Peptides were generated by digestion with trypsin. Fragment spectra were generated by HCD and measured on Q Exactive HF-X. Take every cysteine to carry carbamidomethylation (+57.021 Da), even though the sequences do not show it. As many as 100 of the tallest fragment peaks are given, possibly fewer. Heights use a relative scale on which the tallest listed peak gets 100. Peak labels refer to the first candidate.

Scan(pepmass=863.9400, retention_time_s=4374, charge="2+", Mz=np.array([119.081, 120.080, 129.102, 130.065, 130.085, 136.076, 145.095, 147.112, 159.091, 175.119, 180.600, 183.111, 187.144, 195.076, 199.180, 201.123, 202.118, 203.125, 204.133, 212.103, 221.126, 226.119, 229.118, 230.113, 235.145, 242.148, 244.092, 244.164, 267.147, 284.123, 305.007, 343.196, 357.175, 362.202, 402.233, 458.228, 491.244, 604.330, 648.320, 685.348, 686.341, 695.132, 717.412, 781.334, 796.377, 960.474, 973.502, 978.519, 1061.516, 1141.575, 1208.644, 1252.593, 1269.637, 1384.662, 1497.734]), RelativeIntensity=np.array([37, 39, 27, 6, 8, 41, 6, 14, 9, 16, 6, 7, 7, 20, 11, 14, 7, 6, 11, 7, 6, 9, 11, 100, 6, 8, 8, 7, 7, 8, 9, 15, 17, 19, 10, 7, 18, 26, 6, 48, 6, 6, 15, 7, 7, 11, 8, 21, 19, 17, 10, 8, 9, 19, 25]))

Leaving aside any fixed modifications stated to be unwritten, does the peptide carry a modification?
Modifications to report: none.

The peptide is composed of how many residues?
Number of residues: 15.

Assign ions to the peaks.
147.112: y1; 204.133: y2; 362.202: y4; 491.244: y5; 604.330: y6; 717.412: y7; 978.519: y9; 1141.575: y10; 1269.637: y11; 1384.662: y12; 1497.734: y13; 230.113: b2; 343.196: b3; 458.228: b4; 129.102: y1-H2O; 130.085: y1-NH3; 212.103: b2-H2O; 202.118: a2; 201.123: internal LD-CO; 229.118: internal LD; 242.148: internal QL; 244.092: internal DQ; 357.175: internal QLD; 120.080: imm(F); 136.076: imm(Y)

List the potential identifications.
TQLDQYNFIIESAGK [99%]

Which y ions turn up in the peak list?
y1, y2, y4, y5, y6, y7, y9, y10, y11, y12 and y13.

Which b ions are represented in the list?
b2, b3 and b4.